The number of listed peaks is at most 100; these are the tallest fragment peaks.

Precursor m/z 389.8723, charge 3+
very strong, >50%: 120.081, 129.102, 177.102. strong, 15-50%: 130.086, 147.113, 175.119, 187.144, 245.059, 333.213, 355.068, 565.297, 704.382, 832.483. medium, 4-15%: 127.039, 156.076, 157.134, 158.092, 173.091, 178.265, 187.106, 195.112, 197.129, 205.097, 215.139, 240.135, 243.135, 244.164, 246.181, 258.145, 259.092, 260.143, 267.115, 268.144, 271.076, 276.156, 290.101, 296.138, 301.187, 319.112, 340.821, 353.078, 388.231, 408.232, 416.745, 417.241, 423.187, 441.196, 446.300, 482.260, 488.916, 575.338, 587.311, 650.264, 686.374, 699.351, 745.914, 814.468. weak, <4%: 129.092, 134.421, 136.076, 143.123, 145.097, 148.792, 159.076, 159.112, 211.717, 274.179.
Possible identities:
  GFMKEELSVK (prob. 0.99)
Molecular formula: C52H86N12O16S
Calculated monoisotopic mass: 1166.6005 Da
Explained intensity: 61%
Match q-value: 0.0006
Measured neutral mass: 1166.595 Da
Assignments: 177.102: a2 | 120.081: F immonium | 129.102: y1-H2O | 704.382: y6 | 147.113: y1 | 832.483: y7 | 333.213: y3 | 130.086: y1-NH3 | 416.745: y7^2 | 215.139: y4-NH3^2 | 482.260: y8^2 | 575.338: y5 | 686.374: y6-H2O | 408.232: y7-NH3^2 | 260.143: int. MK | 246.181: y2 | 243.135: int. EL | 446.300: y4 | 259.092: int. EE | 258.145: int. KE | 814.468: y7-H2O | 240.135: int. KE-H2O | 187.106: int. SV | 205.097: b2 | 159.112: int. SV-CO

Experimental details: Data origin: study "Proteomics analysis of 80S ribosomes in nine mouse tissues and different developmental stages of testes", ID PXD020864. The sample was obtained from Mus musculus. The sample: material: liver; time: adult; extract: 80S ribosome (monosome) proteins. The digestion used trypsin. Peptides were fragmented with HCD and the spectra were recorded on Orbitrap Fusion Lumos.